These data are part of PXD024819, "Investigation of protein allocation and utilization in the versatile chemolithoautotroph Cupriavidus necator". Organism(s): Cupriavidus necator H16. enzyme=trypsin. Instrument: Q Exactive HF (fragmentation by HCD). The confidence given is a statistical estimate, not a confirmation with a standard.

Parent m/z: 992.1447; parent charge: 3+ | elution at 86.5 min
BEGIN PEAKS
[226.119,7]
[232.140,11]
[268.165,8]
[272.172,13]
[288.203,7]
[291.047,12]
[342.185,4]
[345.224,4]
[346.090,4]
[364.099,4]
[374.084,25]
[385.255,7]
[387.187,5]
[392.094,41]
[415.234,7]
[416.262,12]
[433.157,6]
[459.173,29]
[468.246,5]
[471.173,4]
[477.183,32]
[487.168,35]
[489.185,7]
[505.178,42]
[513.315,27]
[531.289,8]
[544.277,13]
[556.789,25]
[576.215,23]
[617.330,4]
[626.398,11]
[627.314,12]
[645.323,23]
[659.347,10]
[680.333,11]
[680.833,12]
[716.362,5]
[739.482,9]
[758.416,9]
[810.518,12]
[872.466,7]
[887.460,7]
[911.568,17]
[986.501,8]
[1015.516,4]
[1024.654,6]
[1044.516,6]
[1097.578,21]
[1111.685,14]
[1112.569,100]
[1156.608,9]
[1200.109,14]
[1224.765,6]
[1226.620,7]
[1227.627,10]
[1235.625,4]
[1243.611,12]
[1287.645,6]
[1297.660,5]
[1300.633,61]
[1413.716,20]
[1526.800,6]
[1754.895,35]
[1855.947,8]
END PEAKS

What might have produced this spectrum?
C(pyrocam)M(ox)TIAPGIFETPMLLGMPQEVQDALGR
Chance of being right: 0.90

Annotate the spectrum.
226.119 = int. PQ | 232.140 = y2 | 268.165 = int. PGI | 291.047 = b2 | 342.185 = int. PML | 345.224 = y3 | 364.099 = a3 | 374.084 = b3-H2O | 392.094 = b3 | 415.234 = int. PGIF | 416.262 = y4 | 477.183 = a4 | 487.168 = b4-H2O | 505.178 = b4 | 531.289 = y5 | 544.277 = int. PGIFE | 556.789 = y10++ | 576.215 = b5 | 645.323 = int. PGIFET | 659.347 = y6 | 758.416 = y7 | 887.460 = y8 | 1015.516 = y9 | 1112.569 = y10 | 1200.109 = y22++ | 1226.620 = y23-H2O++ | 1235.625 = y23++ | 1243.611 = y11 | 1300.633 = y12 | 1413.716 = y13 | 1526.800 = y14 | 1754.895 = y16 | 1855.947 = y17

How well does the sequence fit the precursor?
By calculation the m/z is 992.1442, which means an error of +0.5 ppm.

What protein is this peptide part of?
3-hydroxyacyl-CoA dehydrogenase (H16_A0602, Q0KE21), residues 183 to 209.